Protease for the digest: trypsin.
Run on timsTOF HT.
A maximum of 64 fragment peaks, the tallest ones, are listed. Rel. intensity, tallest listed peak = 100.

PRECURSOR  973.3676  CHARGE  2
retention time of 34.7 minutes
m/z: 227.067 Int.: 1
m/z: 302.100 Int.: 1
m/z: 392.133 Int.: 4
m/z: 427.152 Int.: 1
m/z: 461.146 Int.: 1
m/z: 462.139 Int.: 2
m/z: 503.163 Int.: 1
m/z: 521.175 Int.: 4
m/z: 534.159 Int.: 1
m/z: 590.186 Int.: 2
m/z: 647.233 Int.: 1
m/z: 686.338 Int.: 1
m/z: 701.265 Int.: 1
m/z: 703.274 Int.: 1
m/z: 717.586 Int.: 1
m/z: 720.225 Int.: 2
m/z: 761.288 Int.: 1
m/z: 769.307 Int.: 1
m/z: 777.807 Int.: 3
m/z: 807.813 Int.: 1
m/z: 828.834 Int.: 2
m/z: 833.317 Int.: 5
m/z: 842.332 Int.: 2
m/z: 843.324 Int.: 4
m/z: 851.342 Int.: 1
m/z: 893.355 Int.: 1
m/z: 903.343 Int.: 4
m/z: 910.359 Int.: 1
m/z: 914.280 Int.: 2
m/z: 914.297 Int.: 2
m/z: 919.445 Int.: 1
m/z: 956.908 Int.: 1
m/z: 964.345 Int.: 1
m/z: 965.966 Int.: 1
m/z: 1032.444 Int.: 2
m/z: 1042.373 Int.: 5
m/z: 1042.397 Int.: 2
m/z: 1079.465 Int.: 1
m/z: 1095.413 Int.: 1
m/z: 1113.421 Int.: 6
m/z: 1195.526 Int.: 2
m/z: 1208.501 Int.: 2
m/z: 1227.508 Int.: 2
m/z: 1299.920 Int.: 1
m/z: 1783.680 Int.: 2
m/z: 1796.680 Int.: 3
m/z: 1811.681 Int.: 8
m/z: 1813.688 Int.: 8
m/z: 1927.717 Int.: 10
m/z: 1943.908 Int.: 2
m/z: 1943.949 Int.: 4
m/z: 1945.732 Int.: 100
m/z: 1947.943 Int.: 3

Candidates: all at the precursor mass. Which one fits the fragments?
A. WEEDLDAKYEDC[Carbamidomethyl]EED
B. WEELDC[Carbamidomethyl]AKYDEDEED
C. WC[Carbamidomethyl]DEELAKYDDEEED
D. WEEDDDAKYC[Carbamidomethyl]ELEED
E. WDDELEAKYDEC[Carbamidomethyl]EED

Final answer: C, WC[Carbamidomethyl]DEELAKYDDEEED. Ion matches (b and y): 3 for A, 9 for B, 12 for C, 3 for D and 3 for E.

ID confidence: high, 99%
Annotated peaks: [(392.133, "y3"), (462.139, "b3"), (503.163, "y4-H2O"), (521.175, "y4"), (720.225, "b5"), (769.307, "b12-NH3 2+"), (777.807, "b12 2+"), (833.317, "b6"), (842.332, "b13 2+"), (914.297, "y7"), (964.345, "precursor-H2O 2+"), (1032.444, "b8"), (1042.373, "y8"), (1095.413, "y9-H2O"), (1113.421, "y9"), (1195.526, "b9"), (1208.501, "y10-H2O"), (1945.732, "precursor")]